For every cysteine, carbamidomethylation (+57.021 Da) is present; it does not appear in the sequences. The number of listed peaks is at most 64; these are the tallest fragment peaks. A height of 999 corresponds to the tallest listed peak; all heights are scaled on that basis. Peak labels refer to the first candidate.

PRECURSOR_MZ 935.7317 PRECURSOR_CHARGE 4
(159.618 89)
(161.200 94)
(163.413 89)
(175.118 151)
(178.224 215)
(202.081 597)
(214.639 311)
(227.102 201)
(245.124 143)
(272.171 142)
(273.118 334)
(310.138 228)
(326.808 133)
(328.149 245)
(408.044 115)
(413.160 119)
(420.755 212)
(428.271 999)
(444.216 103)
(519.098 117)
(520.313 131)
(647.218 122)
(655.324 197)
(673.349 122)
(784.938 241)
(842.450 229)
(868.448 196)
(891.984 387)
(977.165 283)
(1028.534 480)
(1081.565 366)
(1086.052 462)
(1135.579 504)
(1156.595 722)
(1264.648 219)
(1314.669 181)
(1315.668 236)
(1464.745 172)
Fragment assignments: 175.118 y1 +R | 428.271 y3 +PR | 214.639 y3++ | 420.755 y7++ | 784.938 y15++ | 842.450 y16++ +D | 891.984 y17++ +V | 1028.534 y20++ +GTD | 1086.052 y21++ +D | 1135.579 y22++ +V | 1314.669 y26++ | 1464.745 y29++ +DGK | 1156.595 y34+++ | 202.081 b3 +SGG | 273.118 b4 +A | 245.124 a4 | 227.102 int. PE | 310.138 int. PET-H2O | 328.149 int. PET | 655.324 int. PETVLD
Hits:
1) SGGAPETVLDGKTGTVVDGTDVDAITTAVGDLLADPRR (0.90)
Mods: none
Formula: C157H263N45O60
Monoisotopic mass: 3738.8912 Da
Error: +1.7 ppm
Share of listed intensity explained: 71%
Bonds covered: 13 of 37
Protein match: GDP-mannose-dependent alpha-(1-6)-phosphatidylinositol monomannoside mannosyltransferase (pimB, A0R043)
Residues: 307-344
Protein's organism: Mycolicibacterium smegmatis
Neutral mass: 3738.898 Da
Stretches of unproven order: S1-G3, P5-L9, D10-K12, T13-V16, G19-D21, A24-D31, L32-D35, P36-R37

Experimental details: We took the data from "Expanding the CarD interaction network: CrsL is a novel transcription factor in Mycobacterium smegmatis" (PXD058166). Sample: Mycolicibacterium smegmatis. Recorded for this sample: material: cells; genotype: ApeB-FLAG; treatment: anhydrotetracycline induction; dose: 10 ng/mL anhydrotetracycline; time: stationary phase (24 h); medium: Middlebrook 7H9 with 0.2% glycerol and 0.05% Tween 80; extract: anti-FLAG immunoprecipitation eluate. The protease here was trypsin. Fragmentation was carried out by HCD, with Orbitrap Fusion Lumos as the instrument.